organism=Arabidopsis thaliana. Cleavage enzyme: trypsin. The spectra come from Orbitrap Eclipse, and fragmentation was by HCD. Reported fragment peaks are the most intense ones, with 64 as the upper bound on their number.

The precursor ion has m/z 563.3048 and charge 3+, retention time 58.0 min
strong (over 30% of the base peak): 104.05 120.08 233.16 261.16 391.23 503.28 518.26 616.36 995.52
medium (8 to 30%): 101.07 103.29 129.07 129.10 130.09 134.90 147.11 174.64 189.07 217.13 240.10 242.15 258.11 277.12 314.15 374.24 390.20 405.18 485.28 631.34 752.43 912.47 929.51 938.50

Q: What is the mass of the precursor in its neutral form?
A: 1686.893 Da, where the mass equals 3 times (m/z − 1.00728).

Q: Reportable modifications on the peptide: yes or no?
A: No reportable modification.

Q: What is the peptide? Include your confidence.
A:
1. LFEQIQANQLENLK, 0.99

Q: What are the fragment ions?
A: imm(Q) 101.07, imm(F) 120.08, y1-H2O 129.10, y1-NH3 130.09, y1 147.11, a2 233.16, internal EQ-H2O 240.10, internal QI 242.15, internal EQ 258.11, b2 261.16, internal FE 277.12, internal QAN 314.15, b3 390.20, internal FEQ 405.18, y4 503.28, b4 518.26, y5 616.36, b5 631.34, y8-NH3 912.47, y8 929.51